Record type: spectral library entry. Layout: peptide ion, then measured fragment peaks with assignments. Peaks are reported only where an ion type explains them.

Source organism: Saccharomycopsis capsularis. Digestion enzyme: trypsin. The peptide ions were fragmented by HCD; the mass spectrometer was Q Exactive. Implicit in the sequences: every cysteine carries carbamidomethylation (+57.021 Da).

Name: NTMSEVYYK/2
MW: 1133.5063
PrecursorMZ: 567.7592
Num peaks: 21
104.053 34 imm. M
129.102 37 y1-H2O
130.086 20 y1-NH3
136.075 100 imm. Y
147.112 45 y1
188.102 71 a2
198.085 21 b2-H2O
199.070 11 b2-NH3
216.097 39 b2
217.081 26 internal SE
235.142 48 internal VY-CO
263.138 13 internal VY
310.174 51 y2
316.149 35 internal SEV
330.110 20 b3-NH3
348.120 12 internal MSE
447.189 12 internal MSEV
473.236 45 y3
572.309 18 y4
788.378 51 y6
919.419 36 y7
Confidence: confident